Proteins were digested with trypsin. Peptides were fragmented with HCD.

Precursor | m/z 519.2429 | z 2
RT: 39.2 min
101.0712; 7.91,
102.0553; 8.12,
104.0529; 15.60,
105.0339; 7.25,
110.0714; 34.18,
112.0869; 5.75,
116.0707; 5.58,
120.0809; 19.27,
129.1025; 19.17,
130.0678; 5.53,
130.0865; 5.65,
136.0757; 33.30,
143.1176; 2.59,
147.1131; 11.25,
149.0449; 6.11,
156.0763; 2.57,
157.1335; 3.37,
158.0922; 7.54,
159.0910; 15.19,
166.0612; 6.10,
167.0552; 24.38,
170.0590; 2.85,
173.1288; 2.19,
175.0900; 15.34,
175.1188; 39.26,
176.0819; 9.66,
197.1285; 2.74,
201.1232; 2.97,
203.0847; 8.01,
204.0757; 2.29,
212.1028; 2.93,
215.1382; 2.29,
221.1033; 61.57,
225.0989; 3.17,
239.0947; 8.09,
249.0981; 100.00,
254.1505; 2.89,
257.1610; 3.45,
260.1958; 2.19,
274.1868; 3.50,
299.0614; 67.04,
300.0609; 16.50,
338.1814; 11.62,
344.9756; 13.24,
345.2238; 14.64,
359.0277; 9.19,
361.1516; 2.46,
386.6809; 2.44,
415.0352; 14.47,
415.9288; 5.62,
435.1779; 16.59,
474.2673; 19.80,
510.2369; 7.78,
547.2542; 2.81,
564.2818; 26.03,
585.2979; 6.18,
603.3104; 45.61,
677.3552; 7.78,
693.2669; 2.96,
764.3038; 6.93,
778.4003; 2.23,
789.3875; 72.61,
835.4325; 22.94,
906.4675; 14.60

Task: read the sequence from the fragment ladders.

The precursor at m/z 519.2429 with charge 2+ has a neutral mass of 1036.471 Da.

y ions, from the C-terminus, starting at water plus a proton (19.018):
y1 175.1188: +156.1010 = R
y2 274.1868: +99.0680 = V
y3 345.2238: +71.0370 = A
y4 474.2673: +129.0435 = E
y5 603.3104: +129.0431 = E
y6 789.3875: +186.0771 = W
Spacing between the final y ion and MH+: 248.09 = a gap that may be M(+15.99) + T (this step gives no order)

b series, N-terminal end first, starting from the mass of a proton (1.007):
b2 249.0981: +248.0908 = a gap that may be M(+15.99) + T (this step gives no order)
b3 435.1779: +186.0798 = W
b5 693.2669: +258.0890 = tentatively E + E
b6 764.3038: +71.0369 = A
From the final b ion to the whole peptide (MH+ minus water): 255.16 = a gap that may be R + V (this step gives no order)

That gives {248.0908}WEEAVR; these steps do not settle the rest.

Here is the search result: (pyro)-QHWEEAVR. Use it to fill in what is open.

248.0908: (pyro)-QH, 248.091 by calculation
Whole peptide: calculated 1036.473 Da, measured 1036.471.

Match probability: 99%
Labelled peaks: y1 +R = 175.1188 | y2 +V = 274.1868 | y3 +A = 345.2238 | y4 +E = 474.2673 | y5 +E = 603.3104 | y6 +W = 789.3875 | b2 +(pyro)-QH = 249.0981 | b3 +W = 435.1779 | b5 +EE = 693.2669 | b6 +A = 764.3038 | y1-NH3 = 158.0922 | y2-NH3 = 257.1610 | y5-H2O = 585.2979 | y6-NH3 2+ = 386.6809 | a2 = 221.1033 | prec-H2O 2+ = 510.2369 | imm(Q) = 101.0712 | imm(E) = 102.0553 | imm(H) = 110.0714 | imm(R-NH3) = 112.0869 | imm(W) = 159.0910